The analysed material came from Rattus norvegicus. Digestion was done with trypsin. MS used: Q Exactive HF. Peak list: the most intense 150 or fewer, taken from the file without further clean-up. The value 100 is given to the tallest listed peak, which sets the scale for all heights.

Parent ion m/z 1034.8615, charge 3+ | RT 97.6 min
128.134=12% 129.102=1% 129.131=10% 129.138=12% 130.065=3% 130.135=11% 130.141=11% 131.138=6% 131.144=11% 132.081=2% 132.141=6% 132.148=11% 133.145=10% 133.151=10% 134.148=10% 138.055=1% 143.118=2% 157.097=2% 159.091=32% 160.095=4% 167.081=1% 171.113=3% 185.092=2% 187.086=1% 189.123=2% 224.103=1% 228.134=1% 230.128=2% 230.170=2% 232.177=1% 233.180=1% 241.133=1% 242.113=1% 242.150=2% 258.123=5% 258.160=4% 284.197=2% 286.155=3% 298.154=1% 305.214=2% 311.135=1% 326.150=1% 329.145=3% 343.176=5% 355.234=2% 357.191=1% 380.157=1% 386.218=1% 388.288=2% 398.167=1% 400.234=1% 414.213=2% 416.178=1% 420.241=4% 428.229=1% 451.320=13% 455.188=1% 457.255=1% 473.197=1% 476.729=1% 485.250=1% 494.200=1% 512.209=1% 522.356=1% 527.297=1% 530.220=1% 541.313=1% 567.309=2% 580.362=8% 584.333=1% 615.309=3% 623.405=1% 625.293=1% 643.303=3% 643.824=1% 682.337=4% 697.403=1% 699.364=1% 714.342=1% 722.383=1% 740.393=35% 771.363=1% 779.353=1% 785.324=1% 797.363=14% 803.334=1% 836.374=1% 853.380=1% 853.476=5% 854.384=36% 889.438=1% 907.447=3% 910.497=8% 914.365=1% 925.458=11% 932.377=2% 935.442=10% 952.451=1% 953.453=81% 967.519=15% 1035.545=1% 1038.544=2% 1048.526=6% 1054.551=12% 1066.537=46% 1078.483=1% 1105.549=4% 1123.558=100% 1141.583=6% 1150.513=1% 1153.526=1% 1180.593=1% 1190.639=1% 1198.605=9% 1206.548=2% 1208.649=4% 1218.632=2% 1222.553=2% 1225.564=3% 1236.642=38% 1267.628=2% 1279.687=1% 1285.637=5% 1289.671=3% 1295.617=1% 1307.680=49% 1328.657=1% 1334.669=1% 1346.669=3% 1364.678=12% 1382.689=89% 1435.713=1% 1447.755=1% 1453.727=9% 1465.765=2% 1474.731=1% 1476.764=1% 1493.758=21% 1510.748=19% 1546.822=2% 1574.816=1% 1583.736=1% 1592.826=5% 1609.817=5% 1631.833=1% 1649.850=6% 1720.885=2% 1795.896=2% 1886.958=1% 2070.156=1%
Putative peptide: [+304.2071]-DFDDGVLGLAWVGAPSGSSGGIC[+57.0215]EK[+304.2071] - firm, 99%
Error: +0.1 ppm; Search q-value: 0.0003; Source protein: Disintegrin and metalloproteinase domain-containing protein 10 (Adam10, Q10743); Neutral mass: 3101.563 Da; Stretches of unproven order: none
Interpreted peaks: 128.134 reporter, 129.102 internal-GV-CO, 129.131 reporter, 129.138 reporter, 130.135 reporter, 130.141 reporter, 131.138 reporter, 131.144 reporter, 132.141 reporter, 132.148 reporter, 133.145 reporter, 133.151 reporter, 134.148 reporter, 143.118 internal-LG-CO, 157.097 internal-GV, 159.091 imm(W), 160.095 imm(W) isotope, 167.081 internal-PS-H2O, 171.113 internal-LG, 185.092 internal-PS, 224.103 internal-PSG-H2O, 228.134 internal-VGA, 230.128 internal-AW-CO, 242.113 internal-PSG, 242.150 internal-GLA, 258.123 internal-AW, 258.160 internal-WV-CO, 284.197 internal-LGL, 286.155 internal-WV, 305.214 whole tag, 329.145 internal-PSGS, 343.176 internal-WVG, 355.234 internal-LGLA, 357.191 internal-AWV, 414.213 internal-AWVG, 416.178 internal-PSGSS, 420.241 b1, 428.229 internal-GLAW, 451.320 y1, 473.197 internal-PSGSSG, 567.309 b2, 580.362 y2, 682.337 b3, 722.383 y3-H2O, 740.393 y3, 779.353 b4-H2O, 797.363 b4, 836.374 b5-H2O, 853.476 y4, 854.384 b5, 889.438 y15-H2O++, 910.497 y5, 925.458 y16-NH3++, 935.442 b6-H2O, 953.453 b6, 967.519 y6, 1038.544 a7, 1048.526 b7-H2O, 1054.551 y7, 1066.537 b7, 1105.549 b8-H2O, 1123.558 b8, 1141.583 y8, 1180.593 y9-H2O, 1198.605 y9, 1208.649 a9, 1218.632 b9-H2O, 1236.642 b9, 1267.628 y10-H2O, 1279.687 a10, 1285.637 y10, 1289.671 b10-H2O, 1307.680 b10, 1364.678 y11-H2O, 1382.689 y11, 1435.713 y12-H2O, 1453.727 y12, 1465.765 a11, 1493.758 b11, 1510.748 y13, 1574.816 b12-H2O, 1592.826 b12, 1609.817 y14, 1631.833 b13-H2O, 1649.850 b13, 1720.885 b14, 1795.896 y15, 1886.958 b16-H2O